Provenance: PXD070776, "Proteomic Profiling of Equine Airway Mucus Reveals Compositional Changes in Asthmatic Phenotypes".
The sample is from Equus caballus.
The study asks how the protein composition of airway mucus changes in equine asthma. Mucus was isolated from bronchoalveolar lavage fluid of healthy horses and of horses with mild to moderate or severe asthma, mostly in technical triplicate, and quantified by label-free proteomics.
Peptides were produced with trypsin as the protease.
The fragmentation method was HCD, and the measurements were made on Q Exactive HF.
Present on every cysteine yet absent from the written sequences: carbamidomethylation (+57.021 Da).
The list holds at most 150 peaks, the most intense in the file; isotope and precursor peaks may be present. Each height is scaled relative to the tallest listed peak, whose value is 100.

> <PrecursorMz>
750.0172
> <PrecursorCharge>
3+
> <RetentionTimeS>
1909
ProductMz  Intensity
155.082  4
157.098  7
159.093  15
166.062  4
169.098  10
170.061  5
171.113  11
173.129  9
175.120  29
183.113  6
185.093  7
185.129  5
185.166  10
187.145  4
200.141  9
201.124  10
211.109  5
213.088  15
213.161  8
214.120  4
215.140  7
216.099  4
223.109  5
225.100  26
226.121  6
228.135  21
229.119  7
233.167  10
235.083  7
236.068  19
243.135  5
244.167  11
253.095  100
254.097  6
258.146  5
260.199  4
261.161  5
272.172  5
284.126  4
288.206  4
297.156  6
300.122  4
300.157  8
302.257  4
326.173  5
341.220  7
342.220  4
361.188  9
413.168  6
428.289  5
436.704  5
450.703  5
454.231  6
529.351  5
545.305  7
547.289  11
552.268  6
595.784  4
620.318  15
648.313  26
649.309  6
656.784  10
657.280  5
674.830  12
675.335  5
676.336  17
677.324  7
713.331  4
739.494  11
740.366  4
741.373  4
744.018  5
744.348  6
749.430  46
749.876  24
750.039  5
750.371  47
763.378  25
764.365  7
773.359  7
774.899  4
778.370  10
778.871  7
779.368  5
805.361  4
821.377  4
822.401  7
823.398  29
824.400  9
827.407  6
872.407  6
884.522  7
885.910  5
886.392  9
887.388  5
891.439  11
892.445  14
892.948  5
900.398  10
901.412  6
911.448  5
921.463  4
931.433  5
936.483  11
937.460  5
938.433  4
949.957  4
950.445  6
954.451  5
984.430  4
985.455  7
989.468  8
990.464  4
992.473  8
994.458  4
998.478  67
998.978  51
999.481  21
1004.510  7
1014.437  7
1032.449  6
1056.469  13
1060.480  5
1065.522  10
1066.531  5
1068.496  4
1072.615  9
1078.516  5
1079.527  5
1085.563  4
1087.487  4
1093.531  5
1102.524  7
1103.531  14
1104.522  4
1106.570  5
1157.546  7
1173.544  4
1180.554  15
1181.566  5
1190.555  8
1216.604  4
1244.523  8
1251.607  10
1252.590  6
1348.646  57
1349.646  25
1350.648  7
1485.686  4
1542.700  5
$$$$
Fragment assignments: 169.10 = internal PA, 171.11 = internal IG, 173.13 = internal SI-28, 175.12 = y1, 183.11 = internal SI-18, 185.09 = internal PD-28, 201.12 = internal SI, 213.09 = internal PD, 215.14 = internal EI-28, 225.10 = a2, 229.12 = internal DL, 233.17 = internal IF-28, 235.08 = b2-18, 243.14 = internal EI, 253.10 = b2, 254.10 = b2 M+1, 258.15 = internal SIG, 261.16 = internal IF, 284.13 = internal PAD, 326.17 = internal PDL, 413.17 = internal PADE, 450.70 = b8(2+), 454.23 = internal PDLQ, 547.29 = y5, 648.31 = internal PDLQGH, 656.78 = b12(2+), 674.83 = y12(2+), 675.34 = y12(2+) M+1, 676.34 = y6, 713.33 = b13(2+), 744.02 = p-18(3+), 744.35 = p-18(3+) M+1, 823.40 = y7, 824.40 = y7 M+1, 872.41 = a8, 886.39 = b16-17(2+), 892.45 = y16(2+), 892.95 = y16(2+) M+1, 900.40 = b8, 936.48 = y8, 949.96 = y17(2+), 989.47 = y18-18(2+), 998.48 = y18(2+), 998.98 = y18(2+) M+1, 999.48 = y18(2+) M+2, 1065.52 = y9, 1066.53 = y9 M+1, 1068.50 = b10, 1180.55 = y10, 1181.57 = y10 M+1, 1251.61 = y11, 1348.65 = y12, 1349.65 = y12 M+1, 1350.65 = y12 M+2
Candidate: DHPDLQGHPADEIFESIGDR (very strong, 99%)
Mods: none
Elemental formula: C96H142N28O35
Theoretical neutral mass: 2247.0192 Da
Matched intensity: 51%
Bonds covered: 12 of 19